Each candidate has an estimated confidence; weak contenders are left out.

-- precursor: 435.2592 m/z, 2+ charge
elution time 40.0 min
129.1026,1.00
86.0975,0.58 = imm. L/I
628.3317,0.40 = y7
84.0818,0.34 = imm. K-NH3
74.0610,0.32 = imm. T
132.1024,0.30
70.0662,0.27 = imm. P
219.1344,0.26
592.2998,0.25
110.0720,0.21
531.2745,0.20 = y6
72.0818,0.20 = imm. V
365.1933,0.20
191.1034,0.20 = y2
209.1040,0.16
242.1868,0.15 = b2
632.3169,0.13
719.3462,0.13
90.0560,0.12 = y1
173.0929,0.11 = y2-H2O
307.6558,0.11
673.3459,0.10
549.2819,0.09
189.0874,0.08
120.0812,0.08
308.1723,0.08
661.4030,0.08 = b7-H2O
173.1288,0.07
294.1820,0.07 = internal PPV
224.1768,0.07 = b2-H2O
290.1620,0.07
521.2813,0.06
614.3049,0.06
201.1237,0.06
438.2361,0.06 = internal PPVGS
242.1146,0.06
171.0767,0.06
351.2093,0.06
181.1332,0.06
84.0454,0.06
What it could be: {"KLPPVGSTA": "99%"}
Modified residues: none
Mass error: +2.3 ppm
Matched intensity: 46%
Backbone bonds with an ion: 4 of 8
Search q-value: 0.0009
Source protein: Puratrophin-1 (PLEKHG4, Q58EX7)
Taxon: Homo sapiens
Neutral mass: 868.504 Da
Residues whose order the peaks leave open: K1-L2, P4-S7

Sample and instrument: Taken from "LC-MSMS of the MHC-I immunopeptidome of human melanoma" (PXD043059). The origin of the sample is Homo sapiens. Recorded for this sample: extract: MHC class I immunoprecipitated peptides. The samples were not digested with a protease. The data come from orbitrap.